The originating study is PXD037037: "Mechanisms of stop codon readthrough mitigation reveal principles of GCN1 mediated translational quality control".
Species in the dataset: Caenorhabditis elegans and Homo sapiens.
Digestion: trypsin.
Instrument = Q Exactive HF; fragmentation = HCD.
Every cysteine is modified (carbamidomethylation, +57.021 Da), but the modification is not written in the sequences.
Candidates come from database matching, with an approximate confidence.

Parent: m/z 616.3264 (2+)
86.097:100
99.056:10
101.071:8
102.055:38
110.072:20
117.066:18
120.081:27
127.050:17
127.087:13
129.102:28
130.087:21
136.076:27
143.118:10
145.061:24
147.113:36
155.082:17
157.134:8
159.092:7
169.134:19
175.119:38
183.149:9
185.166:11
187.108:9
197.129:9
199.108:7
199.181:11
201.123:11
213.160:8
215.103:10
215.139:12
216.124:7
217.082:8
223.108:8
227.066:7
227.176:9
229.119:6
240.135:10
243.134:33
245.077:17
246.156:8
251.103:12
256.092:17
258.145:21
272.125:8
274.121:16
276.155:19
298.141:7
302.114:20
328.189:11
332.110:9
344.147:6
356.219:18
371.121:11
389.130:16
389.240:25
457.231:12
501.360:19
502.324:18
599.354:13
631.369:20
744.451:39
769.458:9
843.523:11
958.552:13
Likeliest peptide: GSEDVLEILEK (confidence 99%)
Formula: C53H90N12O21
Theoretical neutral mass: 1230.6343 Da
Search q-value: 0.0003
Protein match: DRIM domain-containing protein (utp-20, Q19545)
Taxon: Caenorhabditis elegans
Neutral mass: 1230.638 Da
Fragment ions: imm(L/I) at 86.097; y6+ at 744.451; imm(E) at 102.055; y1+ at 147.113; y1-H2O+ at 129.102; y3+ at 389.240; b2+ at 145.061; y2-H2O+ at 258.145; y1-NH3+ at 130.087; y5+ at 631.369; y2+ at 276.155; y4+ at 502.324; int LEI at 356.219; a2+ at 117.066; b3-H2O+ at 256.092; b2-H2O+ at 127.050; b4+ at 389.130; y8+ at 958.552; int EDVL at 457.231; int DVL at 328.189; b4-H2O+ at 371.121; y7+ at 843.523; int SED at 332.110; int EDV at 344.147